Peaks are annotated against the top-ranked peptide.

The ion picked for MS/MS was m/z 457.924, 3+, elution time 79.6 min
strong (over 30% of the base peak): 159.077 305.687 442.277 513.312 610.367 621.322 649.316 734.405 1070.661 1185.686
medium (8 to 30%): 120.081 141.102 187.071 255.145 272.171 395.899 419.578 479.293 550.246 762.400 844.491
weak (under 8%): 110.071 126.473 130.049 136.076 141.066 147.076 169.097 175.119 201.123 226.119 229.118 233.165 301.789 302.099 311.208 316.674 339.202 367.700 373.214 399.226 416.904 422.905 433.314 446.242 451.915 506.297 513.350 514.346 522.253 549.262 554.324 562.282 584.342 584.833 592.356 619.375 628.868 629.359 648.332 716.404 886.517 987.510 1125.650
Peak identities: none
Possible identities: unknown
Neutral mass: 1370.750 Da

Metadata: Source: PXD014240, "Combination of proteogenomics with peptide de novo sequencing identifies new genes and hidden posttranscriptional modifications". The sample originates from Sordaria macrospora. Sample details: strain: R19027 (wild type); genotype: wild type; genome: PRJNA391581; material: mycelium; time: 7 days; medium: BMM liquid medium; method: trypsin digestion, pH 8. Proteins were subjected to digestion with trypsin.